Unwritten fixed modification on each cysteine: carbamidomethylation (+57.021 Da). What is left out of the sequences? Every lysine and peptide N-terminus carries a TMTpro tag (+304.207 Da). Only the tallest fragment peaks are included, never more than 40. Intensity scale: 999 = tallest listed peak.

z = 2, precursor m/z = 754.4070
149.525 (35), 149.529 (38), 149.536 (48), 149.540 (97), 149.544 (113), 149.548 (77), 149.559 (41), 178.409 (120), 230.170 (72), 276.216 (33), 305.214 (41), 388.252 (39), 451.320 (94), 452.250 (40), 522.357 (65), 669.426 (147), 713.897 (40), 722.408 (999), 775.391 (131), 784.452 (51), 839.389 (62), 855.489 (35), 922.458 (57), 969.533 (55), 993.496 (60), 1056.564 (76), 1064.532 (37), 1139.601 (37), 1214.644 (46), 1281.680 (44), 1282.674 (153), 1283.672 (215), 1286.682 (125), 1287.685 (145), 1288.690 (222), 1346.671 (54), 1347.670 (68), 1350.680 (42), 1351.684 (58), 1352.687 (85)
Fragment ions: cleaved tag at 305.214; y1 at 451.320; b1 at 452.250; y2 at 522.357; y3 at 669.426; p-CH4SO++ at 722.408; b5-CH4SO at 775.391; y4 at 784.452; b5 at 839.389; y5 at 855.489; b6-CH4SO at 922.458; y6 at 969.533; b7-CH4SO at 993.496; y7 at 1056.564
Peptide: M[Oxidation]SNADFAK
Confidence: secure
Modifications: oxidation on M1 | Monoisotopic mass: 1506.7998 Da | Intensity explained: 48% | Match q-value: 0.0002 | Organism: Homo sapiens | Precursor neutral mass: 1506.799 Da | Order not shown by the fragments: none

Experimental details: The biological source of the sample is Homo sapiens. Sample conditions: strain: HCT116; material: cell lysate; extract: soluble fraction after 48-58 °C heat gradient; multiplexed treatments: water control, O-acetyl-ADP-ribose, ADP-ribose, nicotinamide, NAD, AMP (1 mM each). Protein cleavage by trypsin. Acquisition: HCD on Orbitrap Fusion Lumos.